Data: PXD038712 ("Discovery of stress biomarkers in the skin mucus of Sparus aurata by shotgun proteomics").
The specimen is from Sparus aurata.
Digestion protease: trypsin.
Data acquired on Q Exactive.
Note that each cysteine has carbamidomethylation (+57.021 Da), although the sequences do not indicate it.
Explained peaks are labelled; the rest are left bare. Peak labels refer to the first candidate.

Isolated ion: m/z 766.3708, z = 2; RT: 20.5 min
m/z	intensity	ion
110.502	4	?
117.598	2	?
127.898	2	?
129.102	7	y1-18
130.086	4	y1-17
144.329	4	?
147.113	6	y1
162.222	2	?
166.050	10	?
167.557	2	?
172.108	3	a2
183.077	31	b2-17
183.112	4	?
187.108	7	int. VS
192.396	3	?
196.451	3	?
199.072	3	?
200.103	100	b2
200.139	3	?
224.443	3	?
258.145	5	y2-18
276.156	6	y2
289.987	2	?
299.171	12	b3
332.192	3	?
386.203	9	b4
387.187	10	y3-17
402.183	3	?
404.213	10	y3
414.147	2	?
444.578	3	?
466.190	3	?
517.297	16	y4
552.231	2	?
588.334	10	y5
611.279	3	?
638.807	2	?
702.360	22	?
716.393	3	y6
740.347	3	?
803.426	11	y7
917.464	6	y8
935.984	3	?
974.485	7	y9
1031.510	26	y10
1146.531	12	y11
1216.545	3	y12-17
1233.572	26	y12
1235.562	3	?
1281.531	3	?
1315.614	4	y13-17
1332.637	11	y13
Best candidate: AQVSDGGNSQALQEK (confidence 99%)
Modified residues: none | Share of listed intensity explained: 77% | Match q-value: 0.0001 | From protein: Golgin A3 (GOLGA3, A0A671TGZ9) | Observed mass: 1530.727 Da | Order not shown by the fragments: A1-Q2